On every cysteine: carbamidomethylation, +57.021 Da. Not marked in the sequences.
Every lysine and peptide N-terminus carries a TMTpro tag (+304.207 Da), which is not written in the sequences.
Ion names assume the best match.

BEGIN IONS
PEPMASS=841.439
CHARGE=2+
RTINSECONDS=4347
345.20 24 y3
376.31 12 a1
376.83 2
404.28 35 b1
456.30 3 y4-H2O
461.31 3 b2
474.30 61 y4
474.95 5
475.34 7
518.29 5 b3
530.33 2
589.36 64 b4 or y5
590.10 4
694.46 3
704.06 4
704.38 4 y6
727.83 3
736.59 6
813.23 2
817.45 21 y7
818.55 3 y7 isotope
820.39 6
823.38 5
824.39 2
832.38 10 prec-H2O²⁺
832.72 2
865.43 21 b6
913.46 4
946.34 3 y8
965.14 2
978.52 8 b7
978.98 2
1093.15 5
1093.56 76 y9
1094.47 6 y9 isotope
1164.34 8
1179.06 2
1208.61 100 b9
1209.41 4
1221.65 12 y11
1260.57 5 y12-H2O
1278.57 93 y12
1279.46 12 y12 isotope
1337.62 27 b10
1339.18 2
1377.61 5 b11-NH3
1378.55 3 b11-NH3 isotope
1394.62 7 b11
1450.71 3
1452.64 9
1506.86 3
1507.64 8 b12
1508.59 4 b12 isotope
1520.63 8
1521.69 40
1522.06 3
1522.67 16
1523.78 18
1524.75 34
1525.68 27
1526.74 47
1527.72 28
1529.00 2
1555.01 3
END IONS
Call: VGGAFEIDDEGIR
P(correct): 0.99
Not ruled out: none
Molecular formula: C67[13C]7H117N17[15N]2O25
Calculated monoisotopic mass: 1680.8644 Da
Bond coverage: 11 of 12
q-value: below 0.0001
Source protein: UDP-N-acetylglucosamine 1-carboxyvinyltransferase (murA, A0A291Q9L6)
Protein's organism: Streptomyces formicae
Order not fixed by the main ion series: none

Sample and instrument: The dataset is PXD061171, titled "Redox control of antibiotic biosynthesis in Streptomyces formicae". The sample derives from Streptomyces formicae. Experimental condition: material: whole-cell biomass; medium: SFM agar; time: 5 days growth. Peptides were generated by digestion with trypsin. Mass spectrometer Orbitrap Eclipse, fragmentation CID. The fragment scans are low resolution (about ±0.5 m/z).